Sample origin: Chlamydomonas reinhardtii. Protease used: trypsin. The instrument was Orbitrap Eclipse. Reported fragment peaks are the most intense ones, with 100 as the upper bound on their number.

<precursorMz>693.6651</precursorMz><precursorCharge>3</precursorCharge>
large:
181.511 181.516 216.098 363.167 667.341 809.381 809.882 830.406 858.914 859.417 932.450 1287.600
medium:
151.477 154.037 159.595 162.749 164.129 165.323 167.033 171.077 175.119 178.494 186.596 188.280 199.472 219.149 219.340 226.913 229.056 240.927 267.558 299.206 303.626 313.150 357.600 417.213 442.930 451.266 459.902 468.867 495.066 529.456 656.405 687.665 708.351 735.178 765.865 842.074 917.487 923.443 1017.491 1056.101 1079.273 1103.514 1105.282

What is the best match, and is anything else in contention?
{"TNFVSDKPSSWYSELYR": "99%"}

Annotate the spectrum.
216.098  b2
809.882  y13²⁺ M+1
932.450  y15²⁺
809.381  y13²⁺
1287.600  y10
859.417  y14²⁺ M+1
667.341  y5
363.167  b3
830.406  y6
858.914  y14²⁺
708.351  y11²⁺
451.266  y3
923.443  y15-H2O²⁺
687.665  parent-H2O³⁺
1103.514  y8
765.865  y12²⁺
175.119  y1

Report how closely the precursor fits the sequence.
Theoretical m/z = 693.6654, thus error = -0.5 ppm.

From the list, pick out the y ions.
y1, y3, y5, y6, y8, y10, y11, y12, y13, y14 and y15.